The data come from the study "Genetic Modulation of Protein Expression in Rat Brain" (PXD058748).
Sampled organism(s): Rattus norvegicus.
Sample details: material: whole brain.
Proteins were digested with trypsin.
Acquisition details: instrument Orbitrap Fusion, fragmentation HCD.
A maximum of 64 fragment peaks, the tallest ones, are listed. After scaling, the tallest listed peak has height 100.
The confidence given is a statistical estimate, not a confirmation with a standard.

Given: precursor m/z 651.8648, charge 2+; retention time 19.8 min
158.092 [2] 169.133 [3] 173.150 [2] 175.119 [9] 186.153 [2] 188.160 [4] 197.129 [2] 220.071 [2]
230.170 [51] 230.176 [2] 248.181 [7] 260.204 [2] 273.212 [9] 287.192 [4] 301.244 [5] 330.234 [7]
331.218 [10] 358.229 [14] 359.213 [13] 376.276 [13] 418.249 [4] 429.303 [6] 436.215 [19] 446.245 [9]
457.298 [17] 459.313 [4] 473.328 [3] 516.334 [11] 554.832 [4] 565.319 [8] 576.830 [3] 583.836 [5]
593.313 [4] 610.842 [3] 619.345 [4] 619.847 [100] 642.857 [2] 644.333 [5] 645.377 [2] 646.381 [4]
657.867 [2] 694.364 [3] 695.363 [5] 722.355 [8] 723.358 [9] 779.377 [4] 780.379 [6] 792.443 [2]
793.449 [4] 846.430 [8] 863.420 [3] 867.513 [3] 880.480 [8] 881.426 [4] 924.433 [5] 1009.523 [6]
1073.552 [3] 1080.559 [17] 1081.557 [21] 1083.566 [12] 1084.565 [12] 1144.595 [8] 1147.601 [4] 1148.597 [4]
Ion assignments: cleaved tag = 230.170; y4+ = 436.215; b3+ = 457.298; b2+ = 358.229; y1+ = 175.119; y8+ = 846.430; a2+ = 330.234; a3+ = 429.303; b1+ = 287.192; b7+ = 867.513; precursor-H2O++ = 642.857; y1-NH3+ = 158.092
First choice: (+229.16)-GAVPVVDSSSR
Chance of being right: 0.98
Not ruled out: none
Molecular formula: C52[13C]4H96N15[15N]O19
Calculated monoisotopic mass: 1301.7142 Da
Protein match: Ral GTPase activating protein catalytic subunit alpha 1 (Ralgapa1, A0A8I6GE30)
Residues: 811-821
Organism: Rattus norvegicus
Observed mass: 1301.715 Da
Residues whose order the peaks leave open: P4-D7